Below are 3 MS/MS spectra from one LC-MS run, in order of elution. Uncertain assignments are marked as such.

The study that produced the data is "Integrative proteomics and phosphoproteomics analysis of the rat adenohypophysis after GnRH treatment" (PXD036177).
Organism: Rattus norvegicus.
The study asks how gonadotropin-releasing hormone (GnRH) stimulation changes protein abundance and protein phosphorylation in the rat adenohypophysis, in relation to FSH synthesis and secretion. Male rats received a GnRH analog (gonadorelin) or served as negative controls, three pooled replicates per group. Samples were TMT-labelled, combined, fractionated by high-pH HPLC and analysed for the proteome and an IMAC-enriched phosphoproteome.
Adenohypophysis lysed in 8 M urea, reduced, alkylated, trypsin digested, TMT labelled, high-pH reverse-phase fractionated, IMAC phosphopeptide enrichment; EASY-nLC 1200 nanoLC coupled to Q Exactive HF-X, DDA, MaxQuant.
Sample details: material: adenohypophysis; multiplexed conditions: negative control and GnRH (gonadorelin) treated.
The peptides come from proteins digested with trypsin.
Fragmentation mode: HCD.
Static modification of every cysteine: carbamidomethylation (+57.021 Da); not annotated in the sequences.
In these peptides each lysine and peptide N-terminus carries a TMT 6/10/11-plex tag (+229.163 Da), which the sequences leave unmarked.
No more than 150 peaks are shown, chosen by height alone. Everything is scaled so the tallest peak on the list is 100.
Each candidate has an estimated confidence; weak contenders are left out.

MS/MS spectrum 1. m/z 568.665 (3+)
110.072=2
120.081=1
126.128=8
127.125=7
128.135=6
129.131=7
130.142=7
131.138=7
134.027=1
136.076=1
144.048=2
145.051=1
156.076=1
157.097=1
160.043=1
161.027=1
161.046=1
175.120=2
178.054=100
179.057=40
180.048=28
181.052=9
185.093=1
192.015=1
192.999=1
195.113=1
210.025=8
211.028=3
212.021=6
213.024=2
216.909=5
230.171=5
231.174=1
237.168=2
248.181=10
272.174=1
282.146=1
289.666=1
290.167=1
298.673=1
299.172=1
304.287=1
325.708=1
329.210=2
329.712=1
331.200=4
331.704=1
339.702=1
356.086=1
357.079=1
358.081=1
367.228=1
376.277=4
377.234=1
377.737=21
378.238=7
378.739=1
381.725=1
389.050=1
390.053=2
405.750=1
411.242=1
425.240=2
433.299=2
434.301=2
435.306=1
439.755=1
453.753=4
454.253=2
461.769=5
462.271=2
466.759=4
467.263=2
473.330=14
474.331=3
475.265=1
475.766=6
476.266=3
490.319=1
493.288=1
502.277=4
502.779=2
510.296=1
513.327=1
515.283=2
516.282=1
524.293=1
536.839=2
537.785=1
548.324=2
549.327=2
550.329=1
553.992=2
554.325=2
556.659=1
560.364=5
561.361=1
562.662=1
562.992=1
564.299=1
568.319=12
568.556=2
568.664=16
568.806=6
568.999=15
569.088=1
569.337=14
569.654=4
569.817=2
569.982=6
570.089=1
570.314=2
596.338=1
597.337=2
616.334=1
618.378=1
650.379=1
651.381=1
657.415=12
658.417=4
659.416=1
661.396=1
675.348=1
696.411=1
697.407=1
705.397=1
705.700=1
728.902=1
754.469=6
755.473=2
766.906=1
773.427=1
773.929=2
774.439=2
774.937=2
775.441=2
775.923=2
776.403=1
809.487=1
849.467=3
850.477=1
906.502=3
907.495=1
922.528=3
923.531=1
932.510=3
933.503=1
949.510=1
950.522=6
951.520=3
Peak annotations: none
Putative IDs: unidentified
Neutral mass: 1702.973 Da

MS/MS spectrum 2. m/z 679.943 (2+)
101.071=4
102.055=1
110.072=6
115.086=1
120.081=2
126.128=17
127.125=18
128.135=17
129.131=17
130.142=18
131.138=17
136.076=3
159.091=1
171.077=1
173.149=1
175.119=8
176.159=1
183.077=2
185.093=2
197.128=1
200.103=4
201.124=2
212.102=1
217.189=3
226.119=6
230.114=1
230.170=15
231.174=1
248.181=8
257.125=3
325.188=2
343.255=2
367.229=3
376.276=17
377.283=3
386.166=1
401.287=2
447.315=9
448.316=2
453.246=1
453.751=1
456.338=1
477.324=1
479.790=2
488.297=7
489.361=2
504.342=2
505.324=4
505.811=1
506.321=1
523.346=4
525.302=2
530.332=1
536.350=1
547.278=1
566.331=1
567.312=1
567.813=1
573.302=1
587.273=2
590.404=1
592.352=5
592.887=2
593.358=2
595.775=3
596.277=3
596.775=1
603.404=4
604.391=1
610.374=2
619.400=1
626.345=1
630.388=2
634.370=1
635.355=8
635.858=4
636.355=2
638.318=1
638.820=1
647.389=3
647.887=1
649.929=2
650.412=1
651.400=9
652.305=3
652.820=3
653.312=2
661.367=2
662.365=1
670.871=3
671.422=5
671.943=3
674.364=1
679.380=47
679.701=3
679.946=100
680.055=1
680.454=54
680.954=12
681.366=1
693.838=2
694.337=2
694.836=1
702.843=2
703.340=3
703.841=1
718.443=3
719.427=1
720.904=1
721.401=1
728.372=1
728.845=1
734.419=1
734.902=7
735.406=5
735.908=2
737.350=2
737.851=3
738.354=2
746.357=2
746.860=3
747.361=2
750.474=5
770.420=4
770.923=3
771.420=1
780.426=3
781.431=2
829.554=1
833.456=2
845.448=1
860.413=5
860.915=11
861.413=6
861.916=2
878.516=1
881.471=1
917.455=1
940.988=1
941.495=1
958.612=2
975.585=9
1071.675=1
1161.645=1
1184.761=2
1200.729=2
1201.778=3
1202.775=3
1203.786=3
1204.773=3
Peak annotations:
  175.119 y1
  401.287 y3
  530.332 y4
  343.255 b1
  829.554 b3
  958.612 b4
  1071.675 b5
  536.350 b5²⁺
  1184.761 b6
  592.887 b6²⁺
  671.422 precursor-NH3²⁺
  679.946 precursor²⁺
  102.055 imm(E)
  230.170 tag ion
  126.128 tag reporter
  127.125 tag reporter
  128.135 tag reporter
  129.131 tag reporter
  130.142 tag reporter
  131.138 tag reporter
  231.174 tag ion M+1
  680.454 precursor²⁺ M+1
  680.954 precursor²⁺ M+2
Putative IDs: {"IKEELIR": "very weak"}
Neutral mass: 1357.871 Da

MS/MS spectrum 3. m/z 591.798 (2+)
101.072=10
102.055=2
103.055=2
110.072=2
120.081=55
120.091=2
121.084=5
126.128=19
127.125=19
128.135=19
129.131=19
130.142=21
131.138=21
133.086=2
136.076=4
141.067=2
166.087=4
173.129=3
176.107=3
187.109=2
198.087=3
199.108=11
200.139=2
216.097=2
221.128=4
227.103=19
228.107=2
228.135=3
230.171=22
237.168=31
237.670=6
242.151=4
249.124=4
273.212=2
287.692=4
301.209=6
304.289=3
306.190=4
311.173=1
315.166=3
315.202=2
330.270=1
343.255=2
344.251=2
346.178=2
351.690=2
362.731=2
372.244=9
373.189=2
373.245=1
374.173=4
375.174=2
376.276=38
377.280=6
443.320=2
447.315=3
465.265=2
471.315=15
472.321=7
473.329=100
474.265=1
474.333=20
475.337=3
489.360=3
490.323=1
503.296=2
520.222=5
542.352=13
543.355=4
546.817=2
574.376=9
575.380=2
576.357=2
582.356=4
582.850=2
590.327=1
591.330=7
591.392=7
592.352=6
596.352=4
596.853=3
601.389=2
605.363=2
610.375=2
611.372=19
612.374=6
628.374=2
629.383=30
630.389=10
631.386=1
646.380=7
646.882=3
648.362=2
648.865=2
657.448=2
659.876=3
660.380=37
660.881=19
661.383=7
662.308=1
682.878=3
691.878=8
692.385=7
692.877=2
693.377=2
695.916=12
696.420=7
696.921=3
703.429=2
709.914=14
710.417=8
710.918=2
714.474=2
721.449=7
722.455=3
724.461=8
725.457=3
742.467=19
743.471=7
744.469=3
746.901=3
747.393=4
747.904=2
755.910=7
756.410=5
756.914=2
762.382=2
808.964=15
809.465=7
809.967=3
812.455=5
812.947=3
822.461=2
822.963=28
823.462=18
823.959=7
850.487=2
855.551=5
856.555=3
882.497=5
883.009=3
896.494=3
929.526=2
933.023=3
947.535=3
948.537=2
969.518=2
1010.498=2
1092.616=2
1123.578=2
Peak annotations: none
Putative IDs: unknown
Neutral mass: 1181.581 Da